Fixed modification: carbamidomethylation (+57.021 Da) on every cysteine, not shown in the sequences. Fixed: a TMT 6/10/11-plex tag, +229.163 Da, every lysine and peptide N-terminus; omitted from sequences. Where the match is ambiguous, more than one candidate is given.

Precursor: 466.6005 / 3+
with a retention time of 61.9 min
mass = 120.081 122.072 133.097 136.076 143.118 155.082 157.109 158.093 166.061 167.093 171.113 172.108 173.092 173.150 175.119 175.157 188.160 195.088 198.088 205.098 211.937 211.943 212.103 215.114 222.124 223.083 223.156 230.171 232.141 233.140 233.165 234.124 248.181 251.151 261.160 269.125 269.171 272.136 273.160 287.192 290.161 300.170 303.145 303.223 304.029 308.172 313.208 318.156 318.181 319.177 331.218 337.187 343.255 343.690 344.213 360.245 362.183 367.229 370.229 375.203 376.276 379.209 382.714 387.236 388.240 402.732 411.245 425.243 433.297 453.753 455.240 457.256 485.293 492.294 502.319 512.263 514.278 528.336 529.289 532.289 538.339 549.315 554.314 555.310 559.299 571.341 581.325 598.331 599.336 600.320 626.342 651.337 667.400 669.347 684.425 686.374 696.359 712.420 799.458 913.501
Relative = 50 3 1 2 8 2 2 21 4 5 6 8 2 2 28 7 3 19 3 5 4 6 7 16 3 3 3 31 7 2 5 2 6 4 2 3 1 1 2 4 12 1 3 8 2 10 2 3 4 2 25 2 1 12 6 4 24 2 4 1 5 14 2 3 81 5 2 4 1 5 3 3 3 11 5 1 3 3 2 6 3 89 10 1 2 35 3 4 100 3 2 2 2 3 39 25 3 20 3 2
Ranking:
1. TGPNLHGLFGR (99%)
Modified residues: only the fixed ones | Formula: C60[13C]4H101N18[15N]O16 | Theoretical neutral mass: 1396.7778 Da | Precursor mass error: +1.3 ppm | Backbone bonds with an ion: 10 of 10 | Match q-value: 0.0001
Annotated peaks:
120.081	imm. F
143.118	internal GL-CO
155.082	internal GP
157.109	y1-H2O
158.093	y1-NH3
167.093	internal HG-CO
171.113	internal GL
175.119	y1
195.088	internal HG
205.098	internal FG
212.103	internal PN
215.114	y2-NH3
223.156	internal LH-CO
230.171	cleaved tag
232.141	y2
233.165	internal LF-CO
251.151	internal LH
261.160	internal LF
269.125	internal GPN
303.223	a1
308.172	internal LHG
318.181	internal GLF
331.218	b1
343.690	y6 2+
360.245	a2
362.183	y3-NH3
370.229	b2-H2O
375.203	internal GLFG
379.209	y3
388.240	b2
425.243	b6 2+
453.753	b7 2+
455.240	internal HGLF
457.256	y8 2+
485.293	b3
492.294	y4
532.289	y5-NH3
549.315	y5
571.341	a4
581.325	b4-H2O
599.336	b4
669.347	y6-NH3
684.425	a5
686.374	y6
712.420	b5
799.458	y7
913.501	y8

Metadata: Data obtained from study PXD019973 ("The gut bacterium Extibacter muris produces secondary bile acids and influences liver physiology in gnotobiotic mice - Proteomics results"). Derived from Mus musculus. Conditions of this sample: material: liver. The protein sample was treated with trypsin for digestion. Acquisition instrument: Q Exactive HF.